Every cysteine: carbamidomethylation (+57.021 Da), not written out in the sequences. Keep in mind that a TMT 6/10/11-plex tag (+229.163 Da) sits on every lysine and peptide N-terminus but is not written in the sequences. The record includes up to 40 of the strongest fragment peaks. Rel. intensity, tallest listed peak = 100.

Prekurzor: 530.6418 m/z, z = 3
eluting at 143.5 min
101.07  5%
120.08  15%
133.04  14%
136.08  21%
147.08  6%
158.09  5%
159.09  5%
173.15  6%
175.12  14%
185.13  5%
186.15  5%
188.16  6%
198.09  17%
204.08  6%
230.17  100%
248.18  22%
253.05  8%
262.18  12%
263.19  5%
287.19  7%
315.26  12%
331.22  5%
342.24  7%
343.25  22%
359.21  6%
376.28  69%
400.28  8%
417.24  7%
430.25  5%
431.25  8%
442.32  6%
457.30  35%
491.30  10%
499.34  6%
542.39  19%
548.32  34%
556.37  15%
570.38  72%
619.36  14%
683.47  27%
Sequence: GLGILAGCAGDK [0.99]
Modifications: only the fixed ones; Theoretical neutral mass: 1588.9013 Da; Share of listed intensity explained: 62%; Bond coverage: 9 of 11; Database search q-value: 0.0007; Precursor neutral mass: 1588.904 Da
Peak assignments:
230.17 tag ion
570.38 b4
376.28 y1
457.30 b3
548.32 y3
683.47 b5
542.39 a4
133.04 imm. C(cam)
619.36 y4
491.30 y2
400.28 b2
287.19 b1
185.13 internal LA

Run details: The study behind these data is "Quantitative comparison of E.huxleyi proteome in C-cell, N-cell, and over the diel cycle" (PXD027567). Sample source (organism): Emiliania huxleyi. Enzymatic digestion was performed using trypsin. Note that the data were acquired on Q Exactive HF with HCD fragmentation.